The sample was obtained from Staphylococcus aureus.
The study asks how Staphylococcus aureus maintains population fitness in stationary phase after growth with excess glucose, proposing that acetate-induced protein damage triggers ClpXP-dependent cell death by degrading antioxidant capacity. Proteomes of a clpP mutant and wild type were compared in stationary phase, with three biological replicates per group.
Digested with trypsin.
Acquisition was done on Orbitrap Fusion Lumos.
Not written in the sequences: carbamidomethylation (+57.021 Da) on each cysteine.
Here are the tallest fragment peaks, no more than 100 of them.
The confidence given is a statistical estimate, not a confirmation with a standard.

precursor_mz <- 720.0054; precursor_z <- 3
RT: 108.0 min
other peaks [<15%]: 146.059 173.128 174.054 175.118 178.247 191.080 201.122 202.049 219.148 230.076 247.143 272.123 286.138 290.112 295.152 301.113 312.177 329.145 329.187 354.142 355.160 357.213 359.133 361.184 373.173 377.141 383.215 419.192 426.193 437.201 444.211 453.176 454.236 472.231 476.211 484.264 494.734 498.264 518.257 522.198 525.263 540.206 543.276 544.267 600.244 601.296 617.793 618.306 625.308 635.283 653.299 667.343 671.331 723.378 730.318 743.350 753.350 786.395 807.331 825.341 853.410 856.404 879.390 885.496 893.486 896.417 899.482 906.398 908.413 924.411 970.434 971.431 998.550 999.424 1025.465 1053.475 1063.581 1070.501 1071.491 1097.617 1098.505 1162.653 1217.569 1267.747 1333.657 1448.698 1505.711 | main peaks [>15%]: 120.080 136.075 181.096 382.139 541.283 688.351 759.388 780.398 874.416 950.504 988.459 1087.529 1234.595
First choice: YW(diox)ASLGDVFVNDAFGTAHR
Assignment confidence: probable
Mods: dioxidation on W2
Chemical formula: C98H136N26O30
Monoisotopic mass: 2156.9916 Da
Explained intensity: 79%
Cleavages seen: 17 of 18
Residues whose order the peaks leave open: Y1-W2
Annotated peaks: 988.459 -> y(9) | 1234.595 -> y(11) | 1087.529 -> y(10) | 759.388 -> y(7) | 688.351 -> y(6) | 136.075 -> Y immonium | 874.416 -> y(8) | 541.283 -> y(5) | 382.139 -> b(2) | 120.080 -> F immonium | 971.431 -> y(9)-NH3 | 825.341 -> b(7) | 924.411 -> b(8) | 453.176 -> b(3) | 1333.657 -> y(12) | 175.118 -> y(1) | 1217.569 -> y(11)-NH3 | 1505.711 -> y(14) | 522.198 -> b(4)-H2O | 272.123 -> internal-GDV | 373.173 -> internal-SLGD | 906.398 -> b(8)-H2O | 484.264 -> y(4) | 1070.501 -> y(10)-NH3 | 219.148 -> internal-VF-CO | 383.215 -> y(3) | 1071.491 -> b(9) | 286.138 -> internal-LGD | 1448.698 -> y(13) | 896.417 -> a(8) | 312.177 -> y(2) | 247.143 -> internal-VF | 419.192 -> internal-GDVF | 494.734 -> y(9)++ | 476.211 -> internal-FVND | 173.128 -> internal-SL-CO | 354.142 -> a(2) | 329.145 -> internal-VND | 230.076 -> internal-ND | 970.434 -> y(9)-H2O | 635.283 -> b(5)-H2O | 201.122 -> internal-SL | 544.267 -> y(10)++ | 540.206 -> b(4) | 361.184 -> internal-FVN | 301.113 -> internal-NDA | 807.331 -> b(7)-H2O | 856.404 -> y(8)-H2O | 1053.475 -> b(9)-H2O | 671.331 -> y(6)-NH3 | 290.112 -> internal-W(diox)A | 753.350 -> y(14)++ | 853.410 -> y(16)++ | 295.152 -> y(2)-NH3 | 667.343 -> y(12)++ | 617.793 -> y(11)++ | 653.299 -> b(5)